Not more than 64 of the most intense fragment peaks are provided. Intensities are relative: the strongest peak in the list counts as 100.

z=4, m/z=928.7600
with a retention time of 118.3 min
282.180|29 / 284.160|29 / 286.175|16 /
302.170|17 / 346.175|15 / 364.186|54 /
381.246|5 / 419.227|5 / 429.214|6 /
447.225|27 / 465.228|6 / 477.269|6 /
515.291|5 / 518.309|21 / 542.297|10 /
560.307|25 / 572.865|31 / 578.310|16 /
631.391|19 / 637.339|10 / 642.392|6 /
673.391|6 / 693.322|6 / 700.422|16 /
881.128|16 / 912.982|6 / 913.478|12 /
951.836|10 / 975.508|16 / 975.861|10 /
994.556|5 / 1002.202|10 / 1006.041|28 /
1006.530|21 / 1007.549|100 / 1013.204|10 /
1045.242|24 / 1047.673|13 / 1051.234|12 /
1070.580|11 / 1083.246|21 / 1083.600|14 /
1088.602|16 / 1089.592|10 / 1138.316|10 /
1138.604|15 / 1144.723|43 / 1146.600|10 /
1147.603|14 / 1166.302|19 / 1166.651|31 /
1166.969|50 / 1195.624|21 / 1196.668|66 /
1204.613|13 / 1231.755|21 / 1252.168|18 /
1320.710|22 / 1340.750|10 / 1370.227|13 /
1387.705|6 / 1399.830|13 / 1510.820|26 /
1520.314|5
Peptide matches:
* TLSYLLPAIVHINHQPFLERGDGPIC(+57.02)LVLAPTR picked at isotope +1	90%
Molecular formula: C170H272N46O45S; Theoretical neutral mass: 3710.0130 Da; Intensity explained: 53%; Cleavages seen: 12 of 32; Measured neutral mass: 3711.011 Da (M+1 peak); Residues the ladder does not order: T1-L2, P7-I9, H14-Q15, P16-D22, G23-R33
Annotated peaks:
282.180  internal LPA
284.160  b(3)-H2O
302.170  b(3)
346.175  internal LSY-H2O
364.186  internal LSY
447.225  b(4)-H2O
465.228  b(4)
477.269  internal LSYL
518.309  internal PAIVH
560.307  b(5)-H2O
578.310  b(5)
631.391  internal PAIVHI
673.391  b(6)-H2O
1006.041  y(18)++
1007.549  y(27)+++
1045.242  y(28)+++
1138.604  y(20)++
1166.302  y(31)+++
1195.624  y(21)++
1196.668  y(11)
1252.168  y(22)++
1320.710  y(23)++
1370.227  y(24)++
1510.820  y(27)++

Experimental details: Sampled organism(s): Homo sapiens. Conditions of this sample: material: cultured cells; fraction: HILIC fraction 10. Digestion enzyme: trypsin. Ions fragmented via HCD.